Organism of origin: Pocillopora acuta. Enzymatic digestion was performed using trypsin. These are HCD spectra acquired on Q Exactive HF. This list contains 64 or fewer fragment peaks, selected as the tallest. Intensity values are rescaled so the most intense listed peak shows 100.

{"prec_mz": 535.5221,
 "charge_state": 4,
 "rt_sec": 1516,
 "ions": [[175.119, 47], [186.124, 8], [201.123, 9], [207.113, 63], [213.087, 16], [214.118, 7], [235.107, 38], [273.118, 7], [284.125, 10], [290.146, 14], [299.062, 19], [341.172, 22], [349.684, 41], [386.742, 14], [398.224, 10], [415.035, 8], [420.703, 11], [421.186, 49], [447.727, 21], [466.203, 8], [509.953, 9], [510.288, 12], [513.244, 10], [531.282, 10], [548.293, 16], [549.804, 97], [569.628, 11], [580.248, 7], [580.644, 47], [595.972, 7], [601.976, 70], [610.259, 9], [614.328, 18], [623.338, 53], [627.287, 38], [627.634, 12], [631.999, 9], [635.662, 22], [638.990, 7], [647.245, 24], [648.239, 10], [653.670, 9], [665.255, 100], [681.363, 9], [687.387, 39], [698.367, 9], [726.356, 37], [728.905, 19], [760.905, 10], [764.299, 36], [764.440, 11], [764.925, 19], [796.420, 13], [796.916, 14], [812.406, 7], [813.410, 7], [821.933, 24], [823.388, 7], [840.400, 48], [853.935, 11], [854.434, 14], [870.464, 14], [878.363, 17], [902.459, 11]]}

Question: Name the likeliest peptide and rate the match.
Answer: YATPDAM(ox)KFPNDRLQSLR (0.99)

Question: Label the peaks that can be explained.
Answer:
- 175.119: y1
- 207.113: a2
- 235.107: b2
- 284.125: int PDA
- 386.742: y6++
- 531.282: y13+++
- 549.804: y9++
- 569.628: y14+++
- 601.976: y15+++
- 614.328: y10-H2O++
- 623.338: y10++
- 635.662: y16+++
- 687.387: y11++
- 728.905: y12-CH4SO++
- 760.905: y12++
- 796.420: y13++
- 796.916: y13++ 13C
- 821.933: y14-CH4SO++
- 853.935: y14++
- 854.434: y14++ 13C
- 870.464: y15-CH4SO++
- 902.459: y15++
Further peaks fit a co-eluting peptide: FLHDNVNVEDMDR/3 at m/z 535.24, with y2 290.146, y3 421.186, b4 513.244, b5 627.287, y5 665.255, b6 726.356, b7 840.400, y7 878.363